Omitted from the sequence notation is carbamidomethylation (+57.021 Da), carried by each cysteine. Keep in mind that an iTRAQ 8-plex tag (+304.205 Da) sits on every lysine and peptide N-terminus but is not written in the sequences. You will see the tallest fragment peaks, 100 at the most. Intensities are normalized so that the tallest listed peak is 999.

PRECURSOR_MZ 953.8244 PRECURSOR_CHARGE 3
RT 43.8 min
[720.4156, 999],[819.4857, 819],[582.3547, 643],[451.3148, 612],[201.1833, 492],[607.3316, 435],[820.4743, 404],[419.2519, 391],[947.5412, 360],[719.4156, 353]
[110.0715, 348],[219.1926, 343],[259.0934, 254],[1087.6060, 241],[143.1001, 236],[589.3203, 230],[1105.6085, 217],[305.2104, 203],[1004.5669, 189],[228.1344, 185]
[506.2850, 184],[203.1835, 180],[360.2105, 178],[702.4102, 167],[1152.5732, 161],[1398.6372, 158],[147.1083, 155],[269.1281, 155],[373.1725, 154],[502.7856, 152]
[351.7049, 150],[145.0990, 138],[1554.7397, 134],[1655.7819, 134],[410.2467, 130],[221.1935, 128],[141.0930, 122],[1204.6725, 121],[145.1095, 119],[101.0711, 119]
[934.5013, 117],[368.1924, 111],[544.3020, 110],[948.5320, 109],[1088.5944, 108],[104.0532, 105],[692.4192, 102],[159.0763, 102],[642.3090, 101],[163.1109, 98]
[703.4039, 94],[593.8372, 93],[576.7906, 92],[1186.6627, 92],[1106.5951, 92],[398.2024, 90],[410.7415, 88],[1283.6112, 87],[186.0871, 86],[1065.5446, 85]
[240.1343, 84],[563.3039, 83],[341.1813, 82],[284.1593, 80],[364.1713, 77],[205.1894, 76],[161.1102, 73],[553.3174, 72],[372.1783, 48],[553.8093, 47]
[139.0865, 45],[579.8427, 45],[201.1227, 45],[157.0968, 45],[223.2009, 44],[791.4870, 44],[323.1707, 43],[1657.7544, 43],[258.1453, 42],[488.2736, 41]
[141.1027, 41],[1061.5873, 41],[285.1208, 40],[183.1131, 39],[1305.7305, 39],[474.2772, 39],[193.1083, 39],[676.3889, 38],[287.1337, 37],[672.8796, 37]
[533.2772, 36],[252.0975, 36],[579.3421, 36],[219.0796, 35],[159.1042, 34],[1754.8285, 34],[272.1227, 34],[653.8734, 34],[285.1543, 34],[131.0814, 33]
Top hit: NSTIVQGTVTGVDMSMNTHMK, probability 99%
PTMs: only the fixed ones
Elemental formula: C105[13C]14H203N33[15N]2O39S3
Matched intensity: 64%
Bonds covered: 18 of 20
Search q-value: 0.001
Labelled peaks: b4 (720.4156), b5 (819.4857), y2 (582.3547), y1 (451.3148), b3 (607.3316), b1 (419.2519), b6 (947.5412), y3 (719.4156), immonium H (110.0715), b8-H2O (1087.6060), b3-H2O (589.3203), b8 (1105.6085), whole tag (305.2104), b7 (1004.5669), int(VQ) (228.1344), b2 (506.2850), y3^2+ (360.2105), b4-H2O (702.4102), y7 (1152.5732), y9 (1398.6372), int(TGVD) (373.1725), y11 (1554.7397), y12 (1655.7819), b9 (1204.6725), immonium Q (101.0711), y5 (934.5013), b8-NH3 (1088.5944), immonium M (104.0532), a4 (692.4192), int(GT) (159.0763), y8^2+ (642.3090), y7^2+ (576.7906), b9-H2O (1186.6627), y8 (1283.6112), int(QG) (186.0871), y6 (1065.5446), int(GTV-H2O) (240.1343), int(TV) (201.1227), int(GV) (157.0968), a5 (791.4870), int(GTV) (258.1453), b2-H2O (488.2736), int(TV-H2O) (183.1131), b10 (1305.7305), int(QGT) (287.1337), y6^2+ (533.2772), a3 (579.3421), int(MS) (219.0796), y13 (1754.8285), int(GVD) (272.1227), int(VQG) (285.1543), int(GT-CO) (131.0814)

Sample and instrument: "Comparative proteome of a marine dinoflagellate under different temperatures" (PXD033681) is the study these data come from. The biological material was derived from Prorocentrum donghaiense. Conditions of this sample: material: cells; medium: K medium in filtered seawater (30 psu); itraq mix: 19, 22, 25 and 28 °C, two biological replicates each. Enzyme: trypsin. Tandem mass spectra were obtained on Q Exactive by means of HCD fragmentation.